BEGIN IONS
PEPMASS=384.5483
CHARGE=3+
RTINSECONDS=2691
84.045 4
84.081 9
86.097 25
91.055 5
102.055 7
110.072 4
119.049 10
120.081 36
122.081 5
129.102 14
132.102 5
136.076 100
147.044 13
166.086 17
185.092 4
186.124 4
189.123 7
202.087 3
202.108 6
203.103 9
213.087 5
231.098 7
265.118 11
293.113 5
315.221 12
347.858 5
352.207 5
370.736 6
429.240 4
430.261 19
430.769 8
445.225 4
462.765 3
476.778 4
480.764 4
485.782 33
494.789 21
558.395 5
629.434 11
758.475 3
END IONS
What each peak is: {"132.102": "y1 +L", "189.123": "y2 +G", "558.395": "y5 +KKI", "629.434": "y6 +A", "315.221": "y6++", "758.475": "y7 +E", "430.261": "y8++ +T", "494.789": "y9++ +E", "293.113": "b2 +YE", "370.736": "y7-H2O++", "485.782": "y9-H2O++", "265.118": "a2", "203.103": "internal ET-CO", "213.087": "internal ET-H2O", "231.098": "internal ET", "84.045": "Imm-E-H2O", "84.081": "Imm-K-NH3", "86.097": "Imm-L/I", "102.055": "Imm-E", "136.076": "Imm-Y"}
Proposed sequence: YETEAKKIGL
Match confidence: 0.99
Modified residues: none | Chemical formula: C52H86N12O17 | Theoretical neutral mass: 1150.6234 Da | Intensity explained: 66% | Backbone bonds with an ion: 7 of 9 | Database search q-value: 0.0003 | Species: Homo sapiens

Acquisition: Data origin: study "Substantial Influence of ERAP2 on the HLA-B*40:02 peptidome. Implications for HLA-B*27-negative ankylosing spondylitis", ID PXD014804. Origin (species): Homo sapiens. Recorded for this sample: strain: HMy2.C1R transfected with HLA-B*40:02; material: B lymphoblastoid cells; extract: HLA class I-bound peptides (W6/32 immunoaffinity, acid elution). No protease digestion was performed before the peptides were measured. The fragmentation method was HCD, and the measurements were made on Q Exactive.